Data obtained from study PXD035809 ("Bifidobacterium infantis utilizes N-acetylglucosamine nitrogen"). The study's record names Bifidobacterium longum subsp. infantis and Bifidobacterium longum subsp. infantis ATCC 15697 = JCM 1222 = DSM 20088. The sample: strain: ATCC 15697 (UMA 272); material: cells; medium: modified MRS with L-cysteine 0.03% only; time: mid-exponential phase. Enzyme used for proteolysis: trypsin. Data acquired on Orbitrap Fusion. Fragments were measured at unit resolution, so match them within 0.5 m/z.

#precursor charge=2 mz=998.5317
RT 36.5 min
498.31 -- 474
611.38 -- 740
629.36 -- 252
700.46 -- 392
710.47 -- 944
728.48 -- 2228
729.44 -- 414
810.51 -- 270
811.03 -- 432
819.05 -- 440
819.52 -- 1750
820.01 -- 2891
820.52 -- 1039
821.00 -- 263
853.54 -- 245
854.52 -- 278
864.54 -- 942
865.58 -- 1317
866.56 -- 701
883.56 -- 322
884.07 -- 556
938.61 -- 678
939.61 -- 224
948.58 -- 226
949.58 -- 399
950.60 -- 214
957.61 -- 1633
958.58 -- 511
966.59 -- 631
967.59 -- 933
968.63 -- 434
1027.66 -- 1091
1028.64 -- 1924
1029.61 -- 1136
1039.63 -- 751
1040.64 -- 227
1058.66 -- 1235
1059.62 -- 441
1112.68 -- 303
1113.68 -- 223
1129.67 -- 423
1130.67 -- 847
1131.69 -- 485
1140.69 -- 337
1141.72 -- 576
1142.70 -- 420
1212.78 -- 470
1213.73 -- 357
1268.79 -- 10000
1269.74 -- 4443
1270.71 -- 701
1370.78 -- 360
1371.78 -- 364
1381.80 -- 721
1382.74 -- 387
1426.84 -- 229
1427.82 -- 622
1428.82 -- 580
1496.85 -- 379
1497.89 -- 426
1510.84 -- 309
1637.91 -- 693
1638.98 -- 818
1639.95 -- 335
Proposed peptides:
* GVSLEELPITPADVAEVEK	probable
Mods: none; Calculated mass: 1995.0412 Da; Share of listed intensity explained: 45%; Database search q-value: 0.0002; Protein: Aspartyl/glutamyl-tRNA(Asn/Gln) amidotransferase subunit B (gatB, B7GTU7); Observed mass: 1995.049 Da; Residues whose order the peaks leave open: G1-E5, P8-I9, P11-K19
Interpreted peaks:
- 700.46: a7
- 710.47: b7-H2O
- 728.48: b7
- 729.44: b7 iso1
- 938.61: b9
- 957.61: y9
- 958.58: y9 iso1
- 1039.63: b10
- 1058.66: y10
- 1059.62: y10 iso1
- 1268.79: y12
- 1269.74: y12 iso1
- 1381.80: y13
- 1382.74: y13 iso1
- 1510.84: y14